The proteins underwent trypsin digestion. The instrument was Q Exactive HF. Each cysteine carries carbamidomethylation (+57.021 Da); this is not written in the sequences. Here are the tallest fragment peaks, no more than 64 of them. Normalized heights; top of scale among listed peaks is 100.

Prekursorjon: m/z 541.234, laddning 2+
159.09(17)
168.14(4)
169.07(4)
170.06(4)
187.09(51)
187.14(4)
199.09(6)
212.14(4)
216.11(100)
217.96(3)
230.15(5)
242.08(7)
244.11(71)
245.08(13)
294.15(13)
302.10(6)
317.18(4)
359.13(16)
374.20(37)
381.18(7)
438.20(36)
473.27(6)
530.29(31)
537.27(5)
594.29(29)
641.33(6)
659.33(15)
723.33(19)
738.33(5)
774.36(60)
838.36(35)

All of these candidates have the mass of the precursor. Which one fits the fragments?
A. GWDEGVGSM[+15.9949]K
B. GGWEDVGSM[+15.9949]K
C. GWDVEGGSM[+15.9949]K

GWDEGVGSM[+15.9949]K (A).

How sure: 0.99
Assignments:
mz,ion
159.09,Imm-W
216.11,a2+
230.15,y2-CH4SO+
244.11,b2+
245.08,int DE
294.15,y2+
302.10,int DEG
317.18,y3-CH4SO+
359.13,b3+
374.20,y4-CH4SO+
381.18,y3+
438.20,y4+
473.27,y5-CH4SO+
530.29,y6-CH4SO+
537.27,y5+
594.29,y6+
659.33,y7-CH4SO+
723.33,y7+
774.36,y8-CH4SO+
838.36,y8+